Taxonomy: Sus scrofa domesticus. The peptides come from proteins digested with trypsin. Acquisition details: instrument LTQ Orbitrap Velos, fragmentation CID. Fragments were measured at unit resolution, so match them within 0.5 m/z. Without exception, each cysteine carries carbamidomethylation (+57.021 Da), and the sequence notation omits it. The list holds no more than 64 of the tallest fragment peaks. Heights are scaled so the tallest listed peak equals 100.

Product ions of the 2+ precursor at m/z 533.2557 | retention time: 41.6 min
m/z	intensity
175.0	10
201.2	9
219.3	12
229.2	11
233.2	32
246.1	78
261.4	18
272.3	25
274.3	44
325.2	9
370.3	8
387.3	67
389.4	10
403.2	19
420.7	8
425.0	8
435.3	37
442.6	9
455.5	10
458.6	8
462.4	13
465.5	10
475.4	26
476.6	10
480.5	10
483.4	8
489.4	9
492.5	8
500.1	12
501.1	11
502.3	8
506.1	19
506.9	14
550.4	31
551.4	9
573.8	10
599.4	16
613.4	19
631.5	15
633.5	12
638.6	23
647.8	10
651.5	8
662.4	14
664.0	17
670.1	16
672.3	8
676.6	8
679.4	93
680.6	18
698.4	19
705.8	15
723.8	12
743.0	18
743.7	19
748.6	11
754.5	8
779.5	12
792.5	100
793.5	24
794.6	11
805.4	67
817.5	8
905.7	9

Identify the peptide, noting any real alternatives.
CLIEDYPR
Conf.: secure, 99%

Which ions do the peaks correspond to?
246.1: a2, 272.3: y2, 274.3: b2, 370.3: b3-NH3, 387.3: b3, 435.3: y3, 550.4: y4, 551.4: y4 M+1, 613.4: b5-H2O, 631.5: b5, 662.4: y5-NH3, 679.4: y5, 680.6: y5 M+1, 792.5: y6, 793.5: y6 M+1, 905.7: y7

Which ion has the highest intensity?
That's y6 at m/z 792.5, in other words the last 6 residues (IEDYPR), charge 1+.